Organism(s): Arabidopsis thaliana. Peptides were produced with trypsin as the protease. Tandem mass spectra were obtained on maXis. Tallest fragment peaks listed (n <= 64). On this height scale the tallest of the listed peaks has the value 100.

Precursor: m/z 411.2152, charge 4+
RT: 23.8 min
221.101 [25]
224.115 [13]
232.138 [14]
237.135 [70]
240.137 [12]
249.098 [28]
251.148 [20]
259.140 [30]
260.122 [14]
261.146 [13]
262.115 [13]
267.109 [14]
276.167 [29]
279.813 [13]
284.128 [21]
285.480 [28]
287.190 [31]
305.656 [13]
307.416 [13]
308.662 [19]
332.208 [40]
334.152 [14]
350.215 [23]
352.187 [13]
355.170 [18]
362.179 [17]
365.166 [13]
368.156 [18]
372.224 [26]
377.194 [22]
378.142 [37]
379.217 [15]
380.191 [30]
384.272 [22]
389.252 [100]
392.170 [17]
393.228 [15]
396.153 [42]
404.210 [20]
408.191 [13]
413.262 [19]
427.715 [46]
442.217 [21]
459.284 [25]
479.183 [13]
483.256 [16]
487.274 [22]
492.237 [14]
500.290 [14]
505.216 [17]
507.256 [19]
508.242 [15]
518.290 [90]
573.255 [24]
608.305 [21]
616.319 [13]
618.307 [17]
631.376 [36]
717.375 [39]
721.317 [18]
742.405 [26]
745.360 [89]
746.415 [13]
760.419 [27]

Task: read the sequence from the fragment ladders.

Neutral mass 1640.832 Da (precursor m/z 411.2152, 4+).

y ladder (C-terminus first), start = water + proton (19.018):
y2 276.167: +257.149 = possibly E + K, or R + T (order not shown)
y3 389.252: +113.085 = L/I
y4 518.290: +129.038 = E
y5 631.376: +113.086 = L/I
y6 760.419: +129.043 = E
Final y -> MH+: 881.42 = a stretch of undetermined residues

Stepping through the b ions from the N-terminus, beginning from a proton (1.007):
b2 237.135: +236.128 = possibly H + V (order not shown)
b3 350.215: +113.080 = L/I
b4 487.274: +137.059 = H
b5 616.319: +129.045 = E
b6 745.360: +129.041 = E

Joining the ladders at b 745.360 and y 760.419: 137.07 = H

Result: [236.128]LHEEHELEL[257.149], incomplete where a mass is shown. Any L could be I.

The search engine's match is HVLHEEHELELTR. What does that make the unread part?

The gap of 236.128 is HV, calculated 236.127.
The gap of 257.149 is TR, calculated 257.149.
The peptide's calculated mass is 1640.827 Da.

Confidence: secure
Peak assignments:
389.252,y3
518.290,y4
745.360,b6
237.135,b2
396.153,HEE internal
332.208,b3-H2O
378.142,HEE-H2O internal
631.376,y5
259.140,y2-NH3
380.191,LHE internal
276.167,y2
249.098,HE-H2O internal
760.419,y6
372.224,y3-NH3
742.405,y6-H2O
459.284,a4
350.215,b3
487.274,b4
251.148,LH internal
308.662,b5^2+
362.179,LHE-H2O internal
267.109,HE internal
500.290,y4-H2O
616.319,b5